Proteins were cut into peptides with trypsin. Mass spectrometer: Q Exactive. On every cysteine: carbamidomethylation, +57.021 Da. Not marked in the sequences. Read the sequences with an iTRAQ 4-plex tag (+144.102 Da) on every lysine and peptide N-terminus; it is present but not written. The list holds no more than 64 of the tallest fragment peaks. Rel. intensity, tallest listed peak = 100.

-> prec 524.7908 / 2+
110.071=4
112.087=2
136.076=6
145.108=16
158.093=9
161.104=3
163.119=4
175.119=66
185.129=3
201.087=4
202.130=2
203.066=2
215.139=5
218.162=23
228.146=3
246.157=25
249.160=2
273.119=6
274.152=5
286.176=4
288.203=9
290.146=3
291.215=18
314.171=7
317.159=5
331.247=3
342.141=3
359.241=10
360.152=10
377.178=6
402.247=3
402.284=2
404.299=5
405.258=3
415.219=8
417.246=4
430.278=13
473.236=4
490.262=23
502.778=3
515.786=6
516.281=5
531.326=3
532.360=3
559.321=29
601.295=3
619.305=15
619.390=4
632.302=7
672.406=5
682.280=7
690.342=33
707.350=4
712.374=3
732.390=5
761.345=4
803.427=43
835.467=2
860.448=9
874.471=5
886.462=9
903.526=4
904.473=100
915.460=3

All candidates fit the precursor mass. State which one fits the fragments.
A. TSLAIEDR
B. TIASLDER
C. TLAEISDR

C fits best. Compare the matched b and y ions: 5 for A, 8 for B and 13 for C.

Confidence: 99%
Explained peaks: y1 +R 175.119, y2 +D 290.146, y3 +S 377.178, y4 +I 490.262, y5 +E 619.305, y6 +A 690.342, y7 +L 803.427, b1 +T 246.157, b2 +L 359.241, b3 +A 430.278, b4 +E 559.321, b5 +I 672.406, b7 +SD 874.471, y1-NH3 158.093, y2-NH3 273.119, y3-NH3 360.152, y4-NH3 473.236, y5-H2O 601.295, a1 218.162, a2 331.247, a3 402.284, a4 531.326, precursor-H2O++ 515.786, precursor-NH3++ 516.281, internal-LA 185.129, internal-AE 201.087, internal-SD 203.066, internal-LAE 314.171, R-NH3 immonium 112.087, cleaved tag 145.108